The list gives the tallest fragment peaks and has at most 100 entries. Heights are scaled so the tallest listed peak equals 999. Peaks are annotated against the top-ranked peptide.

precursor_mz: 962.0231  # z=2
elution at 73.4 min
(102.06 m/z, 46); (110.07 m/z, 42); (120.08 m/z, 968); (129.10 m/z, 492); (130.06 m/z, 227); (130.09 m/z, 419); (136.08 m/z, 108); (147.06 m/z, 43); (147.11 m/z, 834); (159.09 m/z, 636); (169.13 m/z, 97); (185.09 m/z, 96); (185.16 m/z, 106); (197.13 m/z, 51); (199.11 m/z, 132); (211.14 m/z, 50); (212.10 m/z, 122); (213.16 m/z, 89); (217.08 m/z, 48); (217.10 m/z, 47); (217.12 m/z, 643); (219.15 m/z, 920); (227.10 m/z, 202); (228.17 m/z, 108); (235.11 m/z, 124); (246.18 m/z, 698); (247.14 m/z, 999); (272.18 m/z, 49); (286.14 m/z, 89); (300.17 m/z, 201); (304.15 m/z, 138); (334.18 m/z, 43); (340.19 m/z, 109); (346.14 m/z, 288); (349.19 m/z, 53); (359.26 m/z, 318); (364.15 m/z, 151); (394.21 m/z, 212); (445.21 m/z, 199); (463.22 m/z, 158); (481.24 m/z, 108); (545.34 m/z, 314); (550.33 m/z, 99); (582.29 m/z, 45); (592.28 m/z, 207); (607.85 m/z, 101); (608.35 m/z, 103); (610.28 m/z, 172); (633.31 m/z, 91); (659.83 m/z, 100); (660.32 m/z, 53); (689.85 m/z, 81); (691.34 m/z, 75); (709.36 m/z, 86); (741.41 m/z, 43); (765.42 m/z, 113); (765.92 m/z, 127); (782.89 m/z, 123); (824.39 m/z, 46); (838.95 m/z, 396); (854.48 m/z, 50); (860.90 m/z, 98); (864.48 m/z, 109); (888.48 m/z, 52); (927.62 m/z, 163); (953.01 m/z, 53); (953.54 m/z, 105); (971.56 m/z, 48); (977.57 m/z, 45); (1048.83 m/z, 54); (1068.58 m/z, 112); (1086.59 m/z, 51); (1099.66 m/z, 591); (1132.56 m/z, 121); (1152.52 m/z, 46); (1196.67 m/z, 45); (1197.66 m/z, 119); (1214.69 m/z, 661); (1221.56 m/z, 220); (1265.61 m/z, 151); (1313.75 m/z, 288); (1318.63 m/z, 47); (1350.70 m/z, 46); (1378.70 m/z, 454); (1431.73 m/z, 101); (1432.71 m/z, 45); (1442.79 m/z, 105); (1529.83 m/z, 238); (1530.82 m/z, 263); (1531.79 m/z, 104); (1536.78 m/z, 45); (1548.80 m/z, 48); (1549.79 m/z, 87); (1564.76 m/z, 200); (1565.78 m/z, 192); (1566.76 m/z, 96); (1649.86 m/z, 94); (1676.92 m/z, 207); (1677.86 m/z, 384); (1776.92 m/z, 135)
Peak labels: 147.11 -> y1 | 246.18 -> y2 | 359.26 -> y3 | 545.34 -> y4 | 927.62 -> y7 | 1099.66 -> y9 | 550.33 -> y9^2+ | 1214.69 -> y10 | 607.85 -> y10^2+ | 1313.75 -> y11 | 1442.79 -> y12 | 1529.83 -> y13 | 765.42 -> y13^2+ | 1676.92 -> y14 | 838.95 -> y14^2+ | 888.48 -> y15^2+ | 247.14 -> b2 | 394.21 -> b3 | 481.24 -> b4 | 610.28 -> b5 | 709.36 -> b6 | 824.39 -> b7 | 1152.52 -> b10 | 1265.61 -> b11 | 633.31 -> b11^2+ | 1378.70 -> b12 | 689.85 -> b12^2+ | 1564.76 -> b13 | 782.89 -> b13^2+ | 1677.86 -> b14 | 1776.92 -> b15 | 129.10 -> y1-H2O | 130.09 -> y1-NH3 | 228.17 -> y2-H2O | 1196.67 -> y10-H2O | 1197.66 -> y10-NH3 | 592.28 -> b5-H2O | 691.34 -> b6-H2O | 219.15 -> a2 | 582.29 -> a5 | 1350.70 -> a12 | 1536.78 -> a13 | 1649.86 -> a14 | 953.01 -> p-H2O^2+ | 185.16 -> internal LV-CO | 213.16 -> internal LV | 217.08 -> internal SE | 217.10 -> internal FS-H2O | 235.11 -> internal FS | 272.18 -> internal IW-CO | 300.17 -> internal IW | 334.18 -> internal VFS | 346.14 -> internal FSE-H2O | 364.15 -> internal FSE | 102.06 -> E immonium | 120.08 -> F immonium | 159.09 -> W immonium | 608.35 -> y10^2+ isotope | 765.92 -> y13^2+ isotope | 1530.82 -> y13 isotope
Ranked matches: {"FVFSEVN(+0.98)GDRLIWLVK": "secure"}
Chemical formula: C92H139N21O24 | Share of listed intensity explained: 76% | Protein match: Protein-glutamine gamma-glutamyltransferase 4 (TGM4, P49221) | Protein positions: 384-399 | Order taken from the database: G8-D9

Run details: Sample origin: Homo sapiens. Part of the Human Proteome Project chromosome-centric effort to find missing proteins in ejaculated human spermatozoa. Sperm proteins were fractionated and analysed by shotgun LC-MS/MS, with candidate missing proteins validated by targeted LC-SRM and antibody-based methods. Sample conditions: material: ejaculated spermatozoa. Digestion: trypsin. The spectra were recorded with HCD fragmentation.